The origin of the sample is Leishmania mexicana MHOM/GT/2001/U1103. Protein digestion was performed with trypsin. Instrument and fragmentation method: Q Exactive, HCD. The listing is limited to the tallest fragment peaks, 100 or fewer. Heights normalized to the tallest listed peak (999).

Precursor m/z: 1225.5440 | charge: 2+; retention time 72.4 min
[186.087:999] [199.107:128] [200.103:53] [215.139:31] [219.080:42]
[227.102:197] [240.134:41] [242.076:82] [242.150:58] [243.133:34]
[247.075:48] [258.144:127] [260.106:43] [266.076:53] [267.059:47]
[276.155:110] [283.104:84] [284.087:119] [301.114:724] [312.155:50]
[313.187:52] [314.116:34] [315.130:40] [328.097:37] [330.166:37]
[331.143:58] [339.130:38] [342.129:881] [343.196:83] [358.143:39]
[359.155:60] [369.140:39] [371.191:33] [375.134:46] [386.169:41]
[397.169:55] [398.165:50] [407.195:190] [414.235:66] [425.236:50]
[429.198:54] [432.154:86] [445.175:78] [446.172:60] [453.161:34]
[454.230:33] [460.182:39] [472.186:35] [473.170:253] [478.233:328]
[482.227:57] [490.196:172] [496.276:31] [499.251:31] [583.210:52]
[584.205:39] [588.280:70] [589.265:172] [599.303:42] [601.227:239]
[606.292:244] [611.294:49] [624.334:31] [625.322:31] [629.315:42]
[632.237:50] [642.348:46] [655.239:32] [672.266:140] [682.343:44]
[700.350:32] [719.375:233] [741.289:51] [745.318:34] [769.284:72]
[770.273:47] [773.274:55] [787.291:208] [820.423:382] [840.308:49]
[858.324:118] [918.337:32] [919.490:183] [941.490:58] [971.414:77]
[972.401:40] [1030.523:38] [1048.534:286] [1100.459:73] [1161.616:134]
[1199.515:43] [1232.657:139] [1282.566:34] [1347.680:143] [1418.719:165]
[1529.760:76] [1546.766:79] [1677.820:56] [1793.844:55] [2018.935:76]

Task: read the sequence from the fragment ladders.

The neutral mass of the precursor (m/z 1225.5440, 2+) is 2449.073 Da.

y ladder as read from the C-terminus, with water plus a proton (19.018) as the base:
y2 276.155: +257.137 = a gap that could be E + K, or R + T
y3 407.195: +131.040 = M
y4 478.233: +71.038 = A
y5 606.292: +128.059 = Q
y6 719.375: +113.083 = L/I
y7 820.423: +101.048 = T
y8 919.490: +99.067 = V
y9 1048.534: +129.044 = E
y10 1161.616: +113.082 = L/I
y11 1232.657: +71.041 = A
y12 1347.680: +115.023 = D
y13 1418.719: +71.039 = A
y14 1546.766: +128.047 = Q
y15 1677.820: +131.054 = M
y(n) 2018.935: +341.115 = a stretch of undetermined residues
From the final y ion to the whole peptide (MH+): 431.15 = a stretch of undetermined residues

The b series goes from the N-terminus, and its starting value is a proton (1.007):
b2 186.087: +185.080 = a gap that could be A + N, or G + Q
b3 301.114: +115.027 = D
b4 432.154: +131.040 = M
b(n) 773.274: +341.120 = a stretch of undetermined residues

Together the steps give (185.080 Da)DM(341.120 Da)MQADALEVTLQAM(257.137 Da), with each open stretch written as its mass. L stands for leucine or isoleucine, which have the same mass.

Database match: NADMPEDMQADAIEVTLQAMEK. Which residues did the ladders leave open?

NA weighs 185.080, for the gap of 185.080.
PED weighs 341.122, for the gap of 341.120.
EK weighs 257.138, for the gap of 257.137.
Calculated mass 2449.081 Da; observed 2449.073 Da.

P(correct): 0.99
Marked peaks:
186.087	b2
199.107	int. PE-CO
200.103	int. QA
215.139	int. TL
219.080	int. DM-CO
227.102	int. PE
242.150	int. LQ
243.133	int. IE
247.075	int. DM
258.144	y2-H2O
260.106	int. MQ
276.155	y2
283.104	b3-H2O
284.087	b3-NH3
301.114	b3
312.155	int. EVT-H2O
313.187	int. LQA
315.130	int. QAD
330.166	int. EVT
331.143	int. MQA
342.129	int. PED
343.196	int. TLQ
358.143	int. MPE
371.191	int. ADAI
375.134	int. DMQ
386.169	int. QADA
407.195	y3
414.235	int. TLQA
429.198	int. DAIE
432.154	b4
446.172	int. DMQA
460.182	int. QAME
473.170	int. DMPE
478.233	y4
588.280	y5-H2O
589.265	y5-NH3
601.227	int. PEDMQ
606.292	y5
672.266	int. PEDMQA
719.375	y6
773.274	b7
820.423	y7
919.490	y8
1030.523	y9-H2O
1048.534	y9
1161.616	y10
1232.657	y11
1347.680	y12
1418.719	y13
1529.760	y14-NH3
1546.766	y14
1677.820	y15
2018.935	y18